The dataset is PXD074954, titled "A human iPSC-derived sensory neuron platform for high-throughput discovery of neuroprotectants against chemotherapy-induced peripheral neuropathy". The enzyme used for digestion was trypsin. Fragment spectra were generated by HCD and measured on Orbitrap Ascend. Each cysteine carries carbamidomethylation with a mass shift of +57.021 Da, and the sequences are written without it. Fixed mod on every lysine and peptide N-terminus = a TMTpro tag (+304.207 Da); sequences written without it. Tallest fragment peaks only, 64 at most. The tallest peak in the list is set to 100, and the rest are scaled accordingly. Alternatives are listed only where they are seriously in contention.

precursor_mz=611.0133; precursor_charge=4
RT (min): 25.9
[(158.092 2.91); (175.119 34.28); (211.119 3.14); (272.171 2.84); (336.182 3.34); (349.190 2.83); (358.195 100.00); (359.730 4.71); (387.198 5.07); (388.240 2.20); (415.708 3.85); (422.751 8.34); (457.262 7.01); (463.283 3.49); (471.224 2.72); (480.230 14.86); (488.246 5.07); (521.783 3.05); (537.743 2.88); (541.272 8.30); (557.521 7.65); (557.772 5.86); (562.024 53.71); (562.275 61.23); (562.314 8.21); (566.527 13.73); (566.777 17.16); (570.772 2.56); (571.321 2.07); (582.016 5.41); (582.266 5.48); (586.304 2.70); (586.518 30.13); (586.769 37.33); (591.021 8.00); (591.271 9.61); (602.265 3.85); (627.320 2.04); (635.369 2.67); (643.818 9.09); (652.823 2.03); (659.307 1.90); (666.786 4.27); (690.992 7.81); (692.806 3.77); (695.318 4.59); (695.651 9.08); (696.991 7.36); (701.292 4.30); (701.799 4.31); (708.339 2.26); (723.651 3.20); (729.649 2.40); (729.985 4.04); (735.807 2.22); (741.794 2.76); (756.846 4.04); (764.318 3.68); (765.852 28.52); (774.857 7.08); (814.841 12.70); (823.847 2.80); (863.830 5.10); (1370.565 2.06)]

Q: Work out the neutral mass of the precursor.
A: It comes to 2440.024 Da, via (m/z − 1.00728) × 4.

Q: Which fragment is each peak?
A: y1 (175.119) | y3 (387.198) | y4 (488.246) | y6^2+ (358.195) | y7^2+ (415.708) | y8^2+ (480.230) | y9^2+ (537.743) | y10^2+ (602.265) | y11^2+ (666.786) | b2 (463.283) | b4^2+ (359.730) | b5^2+ (388.240) | b10^2+ (741.794) | b12^2+ (863.830) | y1-NH3 (158.092) | y4-NH3 (471.224) | y5-NH3 (627.320) | y6-H2O^2+ (349.190) | y12-H3PO4^2+ (701.292) | b6-H3PO4^2+ (422.751) | b8-H3PO4^2+ (570.772) | b10-H3PO4^2+ (692.806) | b12-H3PO4^2+ (814.841) | precursor-H3PO4^4+ (586.518) | precursor-H3PO4^4+ M+1 (586.769) | y12-H3PO4^2+ M+1 (701.799)

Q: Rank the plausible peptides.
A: ASVRGS[+79.9663]S[+79.9663]EEDEDARTPDR
Probability: 0.99
Runners-up: none

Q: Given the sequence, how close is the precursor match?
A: Taking 611.0130 as the calculated m/z, the error equals +0.5 ppm.

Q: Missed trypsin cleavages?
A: 2 missed: after R4 and R14.

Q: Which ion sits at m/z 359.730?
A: m/z 359.730 is labelled b4^2+, which refers to the first 4 residues (ASVR), charge 2+.